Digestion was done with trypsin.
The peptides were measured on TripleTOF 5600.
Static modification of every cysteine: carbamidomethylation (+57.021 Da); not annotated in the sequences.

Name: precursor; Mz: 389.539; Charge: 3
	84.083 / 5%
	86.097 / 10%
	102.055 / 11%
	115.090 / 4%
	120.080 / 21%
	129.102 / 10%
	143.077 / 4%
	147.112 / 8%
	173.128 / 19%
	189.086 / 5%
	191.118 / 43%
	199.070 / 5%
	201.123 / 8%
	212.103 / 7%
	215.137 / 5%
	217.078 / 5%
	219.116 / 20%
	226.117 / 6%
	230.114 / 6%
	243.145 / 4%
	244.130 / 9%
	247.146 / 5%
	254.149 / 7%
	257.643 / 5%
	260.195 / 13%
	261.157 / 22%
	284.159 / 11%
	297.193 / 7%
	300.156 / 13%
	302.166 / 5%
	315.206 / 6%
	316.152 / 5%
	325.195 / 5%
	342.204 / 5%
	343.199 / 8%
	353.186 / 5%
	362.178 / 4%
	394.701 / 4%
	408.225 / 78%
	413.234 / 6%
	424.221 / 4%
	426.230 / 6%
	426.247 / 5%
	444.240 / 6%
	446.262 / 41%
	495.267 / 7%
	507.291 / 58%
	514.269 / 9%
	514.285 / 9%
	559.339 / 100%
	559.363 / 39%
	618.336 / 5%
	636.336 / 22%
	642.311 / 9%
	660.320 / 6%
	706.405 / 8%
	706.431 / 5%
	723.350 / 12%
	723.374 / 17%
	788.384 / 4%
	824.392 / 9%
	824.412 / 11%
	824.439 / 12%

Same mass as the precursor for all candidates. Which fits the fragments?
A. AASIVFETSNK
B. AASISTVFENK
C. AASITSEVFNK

Final answer: C, AASITSEVFNK.

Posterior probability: 0.99
Peak assignments: 408.23 y3, 507.29 y4, 261.16 y2, 636.34 y5, 120.08 imm(F), 723.37 y6, 824.41 y7, 102.06 imm(E), 86.10 imm(L/I), 129.10 y1-H2O, 642.31 b7-H2O, 244.13 y2-NH3, 147.11 y1, 343.20 b4, 254.15 y4++, 212.10 b3-H2O, 230.11 b3, 444.24 b5, 426.23 b5-H2O, 660.32 b7, 315.21 a4, 353.19 y6-H2O++, 618.34 y5-H2O, 316.15 SEV internal, 243.15 y2-H2O